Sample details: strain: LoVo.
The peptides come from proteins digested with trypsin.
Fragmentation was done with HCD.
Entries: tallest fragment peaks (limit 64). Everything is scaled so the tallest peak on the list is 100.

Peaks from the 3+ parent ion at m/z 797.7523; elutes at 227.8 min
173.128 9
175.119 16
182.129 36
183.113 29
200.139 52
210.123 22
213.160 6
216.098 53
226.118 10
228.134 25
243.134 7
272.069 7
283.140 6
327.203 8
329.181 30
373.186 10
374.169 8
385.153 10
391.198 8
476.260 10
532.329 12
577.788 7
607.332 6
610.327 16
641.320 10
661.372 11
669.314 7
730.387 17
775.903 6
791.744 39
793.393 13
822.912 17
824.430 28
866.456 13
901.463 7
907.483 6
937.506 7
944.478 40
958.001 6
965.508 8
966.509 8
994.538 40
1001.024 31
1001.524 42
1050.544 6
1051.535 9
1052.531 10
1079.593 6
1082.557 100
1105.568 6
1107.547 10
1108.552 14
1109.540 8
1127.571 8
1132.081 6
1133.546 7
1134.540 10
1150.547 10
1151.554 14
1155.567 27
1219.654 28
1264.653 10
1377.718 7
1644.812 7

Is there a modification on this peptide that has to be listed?
Yes. To be listed: carbamidomethylation on C10.

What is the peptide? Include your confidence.
QVYLSRPPAC(cam)PQGLYELMLR
Chance of being right: 99%

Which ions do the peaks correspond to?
{"y18^2+": 1082.557, "a2": 200.139, "y17^2+ isotope": 1001.524, "y8": 994.538, "y16^2+": 944.478, "parent-H2O^3+": 791.744, "y17^2+": 1001.024, "y6": 824.430, "y10": 1219.654, "b10-NH3": 1155.567, "b2": 228.134, "y3^2+": 210.123, "y14^2+": 822.912, "b6-NH3": 730.387, "y1": 175.119, "y10^2+": 610.327, "y4": 532.329, "y5": 661.372, "internal-PQ": 226.118, "b3-H2O": 373.186, "b18^2+": 1052.531, "b3": 391.198, "b3-NH3": 374.169, "y7": 937.506, "y14": 1644.812, "b10-H2O^2+": 577.788, "internal-EL": 243.134, "y9-NH3": 1105.568, "internal-PQG": 283.140, "y19^2+": 1132.081, "b14-NH3^2+": 775.903}